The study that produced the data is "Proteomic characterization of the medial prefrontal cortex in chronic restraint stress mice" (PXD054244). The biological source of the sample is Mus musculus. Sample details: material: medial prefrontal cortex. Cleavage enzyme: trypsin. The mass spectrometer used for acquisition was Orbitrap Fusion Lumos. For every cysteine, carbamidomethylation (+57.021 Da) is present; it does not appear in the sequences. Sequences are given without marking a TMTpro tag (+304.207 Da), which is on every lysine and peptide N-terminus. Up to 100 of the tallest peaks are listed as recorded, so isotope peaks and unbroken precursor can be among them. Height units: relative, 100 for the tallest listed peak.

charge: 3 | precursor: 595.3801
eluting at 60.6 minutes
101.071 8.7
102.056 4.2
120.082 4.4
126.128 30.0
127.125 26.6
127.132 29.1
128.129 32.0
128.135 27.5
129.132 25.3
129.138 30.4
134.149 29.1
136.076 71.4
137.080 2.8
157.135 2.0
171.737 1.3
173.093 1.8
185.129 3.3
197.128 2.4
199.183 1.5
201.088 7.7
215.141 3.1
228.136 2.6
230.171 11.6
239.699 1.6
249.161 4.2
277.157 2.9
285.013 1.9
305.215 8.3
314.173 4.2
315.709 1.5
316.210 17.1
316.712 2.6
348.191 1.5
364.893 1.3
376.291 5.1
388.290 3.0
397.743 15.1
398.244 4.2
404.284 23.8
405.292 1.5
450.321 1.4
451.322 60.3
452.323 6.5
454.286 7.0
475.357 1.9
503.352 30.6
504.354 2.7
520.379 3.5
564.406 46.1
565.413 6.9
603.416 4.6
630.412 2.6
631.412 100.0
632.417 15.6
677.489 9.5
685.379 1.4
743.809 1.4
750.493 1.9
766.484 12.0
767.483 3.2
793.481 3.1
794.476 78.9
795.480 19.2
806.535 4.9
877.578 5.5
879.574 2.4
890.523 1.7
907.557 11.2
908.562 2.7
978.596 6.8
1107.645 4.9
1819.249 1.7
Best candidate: VVQYLAELLK - 99%
Calculated monoisotopic mass: 1783.1105 Da; Bonds covered: 9 of 9; Measured neutral mass: 1783.118 Da; Residues the ladder does not order: none
Fragment annotation:
imm Q 101.071
imm E 102.056
reporter 126.128
reporter 127.125
reporter 127.132
reporter 128.129
reporter 128.135
reporter 129.132
reporter 129.138
reporter 134.149
imm Y 136.076
imm Y+i 137.080
int. LA-28 157.135
int. AE-28 173.093
int. LA 185.129
int. AE 201.088
int. VQ 228.136
int. YL-28 249.161
int. YL 277.157
cleaved tag 305.215
int. LAE 314.173
int. YLA 348.191
a1 376.291
b1 404.284
b1+i 405.292
y1 451.322
y1+i 452.323
a2 475.357
b2 503.352
b2+i 504.354
y2 564.406
y2+i 565.413
a3 603.416
b3 631.412
b3+i 632.417
y3 677.489
a4 766.484
a4+i 767.483
b4 794.476
b4+i 795.480
y4 806.535
y5 877.578
b5-17 890.523
b5 907.557
b5+i 908.562
b6 978.596
b7 1107.645